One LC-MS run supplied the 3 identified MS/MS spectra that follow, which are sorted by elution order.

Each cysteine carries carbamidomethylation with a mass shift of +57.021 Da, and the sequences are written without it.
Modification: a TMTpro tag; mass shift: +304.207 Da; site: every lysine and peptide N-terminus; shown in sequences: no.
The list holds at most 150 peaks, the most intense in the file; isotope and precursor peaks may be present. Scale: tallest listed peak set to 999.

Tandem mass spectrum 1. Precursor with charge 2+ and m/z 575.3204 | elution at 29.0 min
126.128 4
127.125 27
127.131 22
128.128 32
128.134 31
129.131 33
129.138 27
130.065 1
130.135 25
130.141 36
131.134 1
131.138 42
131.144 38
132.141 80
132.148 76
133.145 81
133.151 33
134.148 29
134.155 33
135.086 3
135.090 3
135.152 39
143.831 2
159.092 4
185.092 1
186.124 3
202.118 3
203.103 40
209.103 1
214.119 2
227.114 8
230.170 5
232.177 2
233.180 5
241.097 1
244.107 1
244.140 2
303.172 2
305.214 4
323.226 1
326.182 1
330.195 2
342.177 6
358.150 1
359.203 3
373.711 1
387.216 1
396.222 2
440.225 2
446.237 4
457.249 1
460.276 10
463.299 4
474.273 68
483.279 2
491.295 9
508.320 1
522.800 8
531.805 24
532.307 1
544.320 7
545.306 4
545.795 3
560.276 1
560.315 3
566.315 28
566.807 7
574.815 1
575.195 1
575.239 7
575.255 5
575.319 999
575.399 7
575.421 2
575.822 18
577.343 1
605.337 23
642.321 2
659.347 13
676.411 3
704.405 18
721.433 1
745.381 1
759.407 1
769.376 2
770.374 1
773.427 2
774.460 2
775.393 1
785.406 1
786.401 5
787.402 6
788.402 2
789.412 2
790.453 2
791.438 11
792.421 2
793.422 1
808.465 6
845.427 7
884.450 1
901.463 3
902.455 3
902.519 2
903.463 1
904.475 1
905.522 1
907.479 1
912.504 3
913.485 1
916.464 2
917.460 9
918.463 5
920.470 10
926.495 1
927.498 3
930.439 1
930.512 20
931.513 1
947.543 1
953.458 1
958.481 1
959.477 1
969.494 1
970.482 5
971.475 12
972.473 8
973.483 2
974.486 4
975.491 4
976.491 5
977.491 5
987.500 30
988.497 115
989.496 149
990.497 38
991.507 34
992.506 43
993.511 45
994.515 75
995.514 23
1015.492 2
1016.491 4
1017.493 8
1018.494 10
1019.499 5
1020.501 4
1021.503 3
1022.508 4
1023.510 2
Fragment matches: y2 +PS at 203.103, y3 +R at 359.203, y4 +S at 446.237, y5 +V at 545.306, y6 +N at 659.347, b1 +W at 491.295, b2 +N at 605.337, b3 +V at 704.405, b4 +S at 791.438, b5 +R at 947.543, b5(2+) at 474.273, b6(2+) +P at 522.800, y2-H2O at 185.092, y3-NH3 at 342.177, y6-NH3 at 642.321, b4-H2O at 773.427, b5-NH3 at 930.512, a1 at 463.299, a2 at 577.343, a3 at 676.411, prec-H2O(2+) at 566.315, prec-NH3(2+) at 566.807, prec(2+) at 575.319, int. NVSR at 457.249, immonium W at 159.092, intact tag at 305.214, reporter ion at 126.128, reporter ion at 127.125, reporter ion at 127.131, reporter ion at 128.128, reporter ion at 128.134, reporter ion at 129.131, reporter ion at 129.138, reporter ion at 130.135, reporter ion at 130.141, reporter ion at 131.134, reporter ion at 131.138, reporter ion at 131.144, reporter ion at 132.141, reporter ion at 132.148, reporter ion at 133.145, reporter ion at 133.151, reporter ion at 134.148, reporter ion at 134.155, reporter ion at 135.152, prec(2+) 13C at 575.822, b5-NH3 13C at 931.513
Matches:
#1 WNVSRPS, probability 0.99
Precursor mass error: -0.0 ppm
Neutral mass: 1148.626 Da
Specificity: one end was not made by the enzyme

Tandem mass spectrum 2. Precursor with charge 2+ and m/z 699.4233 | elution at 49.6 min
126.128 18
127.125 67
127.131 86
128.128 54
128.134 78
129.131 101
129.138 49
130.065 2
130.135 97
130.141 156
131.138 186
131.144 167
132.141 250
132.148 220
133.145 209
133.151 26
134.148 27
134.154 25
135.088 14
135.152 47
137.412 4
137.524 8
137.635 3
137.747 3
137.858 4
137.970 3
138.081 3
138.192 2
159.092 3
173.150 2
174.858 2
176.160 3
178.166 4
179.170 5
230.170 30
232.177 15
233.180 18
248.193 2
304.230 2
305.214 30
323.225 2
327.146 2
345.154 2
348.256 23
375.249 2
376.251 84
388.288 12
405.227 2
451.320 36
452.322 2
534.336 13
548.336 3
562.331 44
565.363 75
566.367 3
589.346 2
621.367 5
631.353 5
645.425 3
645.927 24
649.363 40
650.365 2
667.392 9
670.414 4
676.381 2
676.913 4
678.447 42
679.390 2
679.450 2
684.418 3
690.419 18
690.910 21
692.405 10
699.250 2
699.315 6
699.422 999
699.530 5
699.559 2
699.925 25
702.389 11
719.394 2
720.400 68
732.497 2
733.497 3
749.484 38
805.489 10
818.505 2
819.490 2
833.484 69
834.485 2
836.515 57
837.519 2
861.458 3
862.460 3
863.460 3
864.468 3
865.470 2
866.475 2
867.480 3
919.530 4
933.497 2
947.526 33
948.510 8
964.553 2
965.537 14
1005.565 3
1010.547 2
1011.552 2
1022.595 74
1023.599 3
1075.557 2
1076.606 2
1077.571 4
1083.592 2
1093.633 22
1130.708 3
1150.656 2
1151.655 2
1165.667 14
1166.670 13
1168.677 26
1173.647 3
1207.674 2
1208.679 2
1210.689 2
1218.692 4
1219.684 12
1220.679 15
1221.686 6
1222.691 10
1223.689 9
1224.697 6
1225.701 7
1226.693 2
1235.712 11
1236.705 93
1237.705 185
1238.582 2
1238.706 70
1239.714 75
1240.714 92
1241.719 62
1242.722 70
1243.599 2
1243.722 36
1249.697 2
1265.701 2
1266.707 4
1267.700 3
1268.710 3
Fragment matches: y1 +K at 451.320, y2 +N at 565.363, y3 +I at 678.447, y4 +A at 749.484, y4(2+) at 375.249, y5 +S at 836.515, y6 +W at 1022.595, b1 +A at 376.251, b2 +W at 562.331, b3 +S at 649.363, b4 +A at 720.400, b5 +I at 833.484, b6 +N at 947.526, y2-NH3 at 548.336, y5-H2O at 818.505, y5-NH3 at 819.490, y6-NH3 at 1005.565, b3-H2O at 631.353, b4-H2O at 702.389, a1 at 348.256, a2 at 534.336, a3 at 621.367, a4 at 692.405, a5 at 805.489, a6 at 919.530, prec-H2O(2+) at 690.419, prec-NH3(2+) at 690.910, prec(2+) at 699.422, int. WSA-H2O at 327.146, int. WSA at 345.154, immonium W at 159.092, intact tag at 305.214, reporter ion at 126.128, reporter ion at 127.125, reporter ion at 127.131, reporter ion at 128.128, reporter ion at 128.134, reporter ion at 129.131, reporter ion at 129.138, reporter ion at 130.135, reporter ion at 130.141, reporter ion at 131.138, reporter ion at 131.144, reporter ion at 132.141, reporter ion at 132.148, reporter ion at 133.145, reporter ion at 133.151, reporter ion at 134.148, reporter ion at 134.154, reporter ion at 135.152, y1 13C at 452.322, y2 13C at 566.367, b3 13C at 650.365, y3 13C at 679.450, prec(2+) 13C at 699.925, b5 13C at 834.485, y5 13C at 837.519, y6 13C at 1023.599
Matches:
#1 AWSAINK, probability 0.99
Precursor mass error: -0.2 ppm
Neutral mass: 1396.832 Da
Specificity: one end was not made by the enzyme

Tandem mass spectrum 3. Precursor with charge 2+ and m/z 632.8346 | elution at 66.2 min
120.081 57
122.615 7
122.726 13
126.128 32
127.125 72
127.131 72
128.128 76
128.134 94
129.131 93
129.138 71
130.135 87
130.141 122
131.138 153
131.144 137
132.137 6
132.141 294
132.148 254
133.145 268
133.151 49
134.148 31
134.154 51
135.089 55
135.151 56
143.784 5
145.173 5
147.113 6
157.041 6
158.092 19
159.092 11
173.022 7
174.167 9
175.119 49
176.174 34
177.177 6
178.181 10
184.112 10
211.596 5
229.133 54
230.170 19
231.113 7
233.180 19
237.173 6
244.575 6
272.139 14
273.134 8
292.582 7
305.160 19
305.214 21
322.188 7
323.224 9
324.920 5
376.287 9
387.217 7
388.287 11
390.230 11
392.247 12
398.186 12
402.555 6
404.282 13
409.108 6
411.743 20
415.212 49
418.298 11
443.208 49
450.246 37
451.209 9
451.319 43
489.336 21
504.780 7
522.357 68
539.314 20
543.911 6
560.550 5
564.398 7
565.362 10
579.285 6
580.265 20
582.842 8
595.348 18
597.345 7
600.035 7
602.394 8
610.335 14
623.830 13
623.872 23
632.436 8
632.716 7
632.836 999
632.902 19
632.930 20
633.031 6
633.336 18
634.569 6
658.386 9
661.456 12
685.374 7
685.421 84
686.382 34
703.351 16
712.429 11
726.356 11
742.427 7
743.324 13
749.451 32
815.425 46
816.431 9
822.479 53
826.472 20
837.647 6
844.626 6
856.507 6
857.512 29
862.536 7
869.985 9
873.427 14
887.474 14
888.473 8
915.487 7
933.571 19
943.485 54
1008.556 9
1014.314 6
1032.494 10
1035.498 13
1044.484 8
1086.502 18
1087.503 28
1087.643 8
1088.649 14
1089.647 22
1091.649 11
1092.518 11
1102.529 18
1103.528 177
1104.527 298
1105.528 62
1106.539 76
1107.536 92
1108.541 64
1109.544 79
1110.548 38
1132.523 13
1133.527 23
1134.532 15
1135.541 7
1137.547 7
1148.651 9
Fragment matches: y1 +R at 175.119, y2 +F at 322.188, y3 +Q at 450.246, y4 +E at 579.285, y5 +F at 726.356, y6 +F at 873.427, b1 +S at 392.247, b2 +F at 539.314, b3 +F at 686.382, b4 +E at 815.425, b5 +Q at 943.485, y1-NH3 at 158.092, y2-NH3 at 305.160, a3 at 658.386, a5 at 915.487, prec-H2O(2+) at 623.830, prec(2+) at 632.836, immonium F at 120.081, intact tag at 305.214, reporter ion at 126.128, reporter ion at 127.125, reporter ion at 127.131, reporter ion at 128.128, reporter ion at 128.134, reporter ion at 129.131, reporter ion at 129.138, reporter ion at 130.135, reporter ion at 130.141, reporter ion at 131.138, reporter ion at 131.144, reporter ion at 132.137, reporter ion at 132.141, reporter ion at 132.148, reporter ion at 133.145, reporter ion at 133.151, reporter ion at 134.148, reporter ion at 134.154, reporter ion at 135.151, b4 13C at 816.431
Matches:
#1 SFFEQFR, probability 0.99
Precursor mass error: -2.1 ppm
Neutral mass: 1263.655 Da
Specificity: one end was not made by the enzyme

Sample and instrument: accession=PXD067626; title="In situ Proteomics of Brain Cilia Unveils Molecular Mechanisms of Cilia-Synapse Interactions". The sample was obtained from Mus musculus. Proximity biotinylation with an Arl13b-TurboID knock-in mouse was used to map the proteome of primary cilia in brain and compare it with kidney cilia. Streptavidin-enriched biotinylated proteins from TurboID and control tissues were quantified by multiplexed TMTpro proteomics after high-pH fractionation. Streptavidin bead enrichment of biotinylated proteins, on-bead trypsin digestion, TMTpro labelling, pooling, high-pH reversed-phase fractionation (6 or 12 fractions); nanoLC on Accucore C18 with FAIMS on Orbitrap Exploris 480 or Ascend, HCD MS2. Experimental condition: extract: streptavidin-enriched biotinylated proteins; fraction: fraction 10. enzyme=trypsin. MS2 fragmentation method: HCD.